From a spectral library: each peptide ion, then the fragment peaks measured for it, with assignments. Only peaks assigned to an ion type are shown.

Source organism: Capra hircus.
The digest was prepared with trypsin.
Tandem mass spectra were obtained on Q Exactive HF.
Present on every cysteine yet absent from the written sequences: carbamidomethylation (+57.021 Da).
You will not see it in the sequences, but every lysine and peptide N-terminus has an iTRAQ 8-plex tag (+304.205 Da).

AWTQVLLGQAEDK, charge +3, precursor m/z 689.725
101.071 <24> Imm-Q
102.055 <7> Imm-E
159.091 <7> Imm-W
186.087 <14> internal GQ
230.114 <7> internal TQ
299.171 <8> internal LGQ
305.211 <17> whole tag
348.255 <8> a1
376.245 <44> b1
451.315 <48> y1
562.327 <33> b2
566.340 <24> y2
645.361 <20> b3-H2O
663.375 <20> b3
695.384 <15> y3
763.438 <8> a4
766.419 <22> y4
773.416 <9> b4-H2O
791.431 <100> b4
890.498 <66> b5
951.498 <17> y6
1003.584 <27> b6
Reliability: 99%

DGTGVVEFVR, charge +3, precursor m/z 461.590
102.055 <8> Imm-E
112.087 <5> Imm-R-NH3
129.102 <25> internal GV-CO
157.097 <5> internal GV
158.092 <18> y1-NH3
175.119 <73> y1
201.124 <21> internal VE-CO
219.149 <25> internal FV-CO
229.118 <34> internal VE
247.144 <11> internal FV
249.124 <15> internal EF-CO
257.161 <28> y2-NH3
259.108 <4> internal EF-H2O
274.188 <15> y2
277.118 <14> internal EF
376.187 <15> internal VEF
404.230 <16> y3-NH3
420.236 <77> b1
421.256 <68> y3
477.257 <34> b2
532.288 <17> y4-H2O
533.279 <8> y4-NH3
550.299 <100> y4
560.294 <21> b3-H2O
578.303 <19> b3
607.331 <10> a4
617.315 <32> b4-H2O
635.326 <94> b4
649.367 <95> y5
706.402 <17> a5
716.386 <4> b5-H2O
734.393 <17> b5
748.436 <7> y6
805.458 <17> y7
Reliability: 99%

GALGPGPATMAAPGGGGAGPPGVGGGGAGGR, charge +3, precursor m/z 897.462
104.053 <25> Imm-M
127.087 <25> internal GP-CO
155.081 <33> internal GP
175.119 <9> y1
212.103 <18> internal GPG
233.095 <7> internal TM
252.134 <38> internal PGP
269.125 <11> internal PGGG
270.145 <8> internal PAT
272.136 <10> y3-NH3
289.162 <8> y3
309.156 <8> internal GPGP
323.168 <8> internal PGPA
326.145 <14> internal PGGGG
362.229 <18> b1
397.181 <16> internal PGGGGA
405.271 <14> a2
421.216 <13> y11++
433.266 <43> b2
469.743 <38> y12++
474.240 <7> y6
518.357 <13> a3
531.263 <11> y7
546.350 <61> b3
588.285 <51> y8
603.372 <93> b4
687.348 <11> y9
696.340 <13> y19++
744.373 <17> y10
757.446 <100> b6
841.427 <49> y11
921.458 <12> y12-NH3
925.536 <23> b8
938.481 <55> y12
978.478 <9> y13-NH3
995.501 <52> y13
1008.573 <30> b9-H2O
1026.584 <22> b9
1066.526 <9> y14
1123.563 <10> y15
1157.627 <12> b10
1180.578 <9> y16
1228.661 <18> b11
1237.608 <10> y17
1294.619 <16> y18
1299.705 <13> b12
1391.679 <71> y19
Reliability: 99%